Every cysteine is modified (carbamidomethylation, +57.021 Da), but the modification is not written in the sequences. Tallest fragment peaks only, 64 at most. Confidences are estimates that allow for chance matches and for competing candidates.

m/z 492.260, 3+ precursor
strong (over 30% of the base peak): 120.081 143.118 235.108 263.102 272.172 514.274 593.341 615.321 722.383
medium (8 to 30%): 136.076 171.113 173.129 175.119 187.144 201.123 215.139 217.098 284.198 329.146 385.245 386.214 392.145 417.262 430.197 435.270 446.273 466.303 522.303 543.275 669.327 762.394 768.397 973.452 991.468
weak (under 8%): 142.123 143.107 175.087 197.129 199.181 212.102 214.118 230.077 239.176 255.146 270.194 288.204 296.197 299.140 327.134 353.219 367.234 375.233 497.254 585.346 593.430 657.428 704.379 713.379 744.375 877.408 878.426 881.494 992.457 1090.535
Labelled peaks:
internal-DF-CO: 235.108
F immonium: 120.081
y5: 615.321
a2: 143.118
y4: 514.274
y2: 272.172
internal-DF: 263.102
y3: 386.214
internal-TV-CO: 173.129
b2: 171.113
internal-IT: 215.139
internal-TV: 201.123
y1: 175.119
y8: 991.468
b5-H2O: 466.303
y6: 762.394
internal-IT-CO: 187.144
y8-H2O: 973.452
b4: 385.245
b3: 284.198
internal-VND: 329.146
internal-TVND: 430.197
b7: 713.379
y7: 877.408
internal-ND: 230.077
y4-NH3: 497.254
internal-IT-H2O: 197.129
y9: 1090.535
y6-H2O: 744.375
y2-NH3: 255.146
b4-H2O: 367.234
internal-VN: 214.118
internal-NP: 212.102
Peptide call: GLITVNDFTQNPR, 50%; alternatively GIITVNDFTQNPR, 50%
Leucine and isoleucine cannot be told apart here.
Measured neutral mass: 1473.758 Da

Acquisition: Source species: Homo sapiens. Fragmentation technique: HCD.